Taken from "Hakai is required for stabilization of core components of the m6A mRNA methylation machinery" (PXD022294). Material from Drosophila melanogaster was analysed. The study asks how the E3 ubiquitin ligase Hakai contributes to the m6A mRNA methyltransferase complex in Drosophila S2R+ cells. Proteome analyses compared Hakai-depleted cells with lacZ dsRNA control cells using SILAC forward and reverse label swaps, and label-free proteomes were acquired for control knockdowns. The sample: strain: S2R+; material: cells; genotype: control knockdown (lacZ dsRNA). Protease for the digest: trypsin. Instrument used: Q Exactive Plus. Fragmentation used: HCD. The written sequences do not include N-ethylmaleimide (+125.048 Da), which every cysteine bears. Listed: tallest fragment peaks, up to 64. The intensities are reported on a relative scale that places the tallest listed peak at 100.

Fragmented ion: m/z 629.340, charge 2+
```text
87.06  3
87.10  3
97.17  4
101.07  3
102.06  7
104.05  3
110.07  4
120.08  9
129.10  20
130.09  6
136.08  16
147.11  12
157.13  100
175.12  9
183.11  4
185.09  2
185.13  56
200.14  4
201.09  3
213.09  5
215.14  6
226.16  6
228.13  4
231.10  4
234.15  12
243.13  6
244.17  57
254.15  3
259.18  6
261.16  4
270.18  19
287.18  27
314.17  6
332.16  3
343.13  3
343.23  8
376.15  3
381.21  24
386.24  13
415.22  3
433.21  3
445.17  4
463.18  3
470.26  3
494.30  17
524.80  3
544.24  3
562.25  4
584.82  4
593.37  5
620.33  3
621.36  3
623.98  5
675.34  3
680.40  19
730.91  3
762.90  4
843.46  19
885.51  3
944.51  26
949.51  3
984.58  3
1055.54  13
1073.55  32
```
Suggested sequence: ALETYSVIFSK
Conf.: confident, 99%
Mods: none
Formula: C59H92N12O18
Intensity explained: 64%
Backbone bonds with an ion: 9 of 10
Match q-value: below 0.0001
What each peak is: a2 (157.13) | b2 (185.13) | y9 (1073.55) | y8 (944.51) | y3 (381.21) | y1-H2O (129.10) | y6 (680.40) | y7 (843.46) | y4 (494.30) | imm(Y) (136.08) | y9-H2O (1055.54) | y2 (234.15) | y1 (147.11) | imm(F) (120.08) | imm(E) (102.06) | internal LE (243.13) | y1-NH3 (130.09) | b3 (314.17) | internal LE-CO (215.14) | internal ET-H2O (213.09) | y5 (593.37) | internal IF (261.16) | internal ET (231.10) | y10-H2O 2+ (584.82) | prec-H2O 2+ (620.33) | b4 (415.22)